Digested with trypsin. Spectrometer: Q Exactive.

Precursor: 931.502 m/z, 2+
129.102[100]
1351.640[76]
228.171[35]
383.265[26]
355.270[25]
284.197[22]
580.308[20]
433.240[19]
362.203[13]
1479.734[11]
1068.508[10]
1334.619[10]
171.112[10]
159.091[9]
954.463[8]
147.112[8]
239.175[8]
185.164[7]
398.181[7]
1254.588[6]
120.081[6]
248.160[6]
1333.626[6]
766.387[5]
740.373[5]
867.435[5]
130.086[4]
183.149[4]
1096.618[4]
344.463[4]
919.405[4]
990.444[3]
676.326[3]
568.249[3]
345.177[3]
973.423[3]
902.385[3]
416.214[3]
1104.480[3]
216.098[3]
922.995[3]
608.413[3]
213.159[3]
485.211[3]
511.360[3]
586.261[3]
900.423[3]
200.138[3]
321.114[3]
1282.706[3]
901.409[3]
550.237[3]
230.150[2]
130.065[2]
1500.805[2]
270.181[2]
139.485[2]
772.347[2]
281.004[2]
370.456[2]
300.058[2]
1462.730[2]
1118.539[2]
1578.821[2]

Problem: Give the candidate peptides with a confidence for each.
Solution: LGIVKPWNSTWFANTK
Probability: 99%

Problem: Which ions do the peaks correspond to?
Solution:
- y1-H2O+, 129.102
- y11+, 1351.640
- internal VK, 228.171
- b4+, 383.265
- a4+, 355.270
- b3+, 284.197
- y5+, 580.308
- y4+, 433.240
- y3+, 362.203
- y12+, 1479.734
- y9+, 1068.508
- y11-NH3+, 1334.619
- b2+, 171.112
- imm(W), 159.091
- y8+, 954.463
- y1+, 147.112
- internal IV-CO, 185.164
- internal PWN, 398.181
- y10+, 1254.588
- imm(F), 120.081
- y2+, 248.160
- y11-H2O+, 1333.626
- y6+, 766.387
- y12++, 740.373
- y7+, 867.435
- y1-NH3+, 130.086
- b10+, 1096.618
- y11++, 676.326
- y3-NH3+, 345.177
- y4-NH3+, 416.214
- internal NT, 216.098
- p-NH3++, 922.995
- b6+, 608.413
- internal IV, 213.159
- internal PWNS, 485.211
- b5+, 511.360
- internal PWNST, 586.261
- y2-H2O+, 230.150
- b13+, 1500.805
- internal GIV, 270.181